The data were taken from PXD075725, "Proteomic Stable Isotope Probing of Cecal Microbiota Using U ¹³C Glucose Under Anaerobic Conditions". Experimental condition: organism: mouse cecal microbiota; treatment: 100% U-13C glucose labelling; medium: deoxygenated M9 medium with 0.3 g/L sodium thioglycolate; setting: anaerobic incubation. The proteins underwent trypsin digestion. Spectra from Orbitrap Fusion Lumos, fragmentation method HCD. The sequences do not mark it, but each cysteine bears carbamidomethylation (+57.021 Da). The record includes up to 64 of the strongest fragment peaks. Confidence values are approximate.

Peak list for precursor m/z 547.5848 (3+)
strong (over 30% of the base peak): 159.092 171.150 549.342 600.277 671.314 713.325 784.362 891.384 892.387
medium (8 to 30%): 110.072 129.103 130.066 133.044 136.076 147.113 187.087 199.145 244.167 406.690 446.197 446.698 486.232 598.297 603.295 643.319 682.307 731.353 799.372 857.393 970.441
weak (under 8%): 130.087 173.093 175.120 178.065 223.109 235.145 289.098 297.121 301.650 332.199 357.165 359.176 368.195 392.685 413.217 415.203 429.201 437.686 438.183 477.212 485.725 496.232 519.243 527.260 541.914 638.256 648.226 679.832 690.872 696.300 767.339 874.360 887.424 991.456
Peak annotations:
147.11	y1 +K
413.22	y3 +HE
527.26	y4 +N
598.30	y5 +A
713.33	y6 +D
357.17	y6++
784.36	y7 +A
392.69	y7++
970.44	y8 +W
485.73	y8++
486.23	b4
600.28	b5 +N
671.31	b6 +A
857.39	b7 +W
429.20	b7++
129.10	y1-H2O
130.09	y1-NH3
696.30	y6-NH3
767.34	y7-NH3
477.21	y8-NH3++
643.32	a6
541.91	p-NH3+++
110.07	imm. H
159.09	imm. W
Assignment: RAEENAWADANHEK - very high
Chemical formula: C68H101N23O25 | Calculated monoisotopic mass: 1639.7339 Da | Intensity explained: 50% | Cleavages seen: 9 of 13 | Order not fixed by the main ion series: R1-E4, H12-E13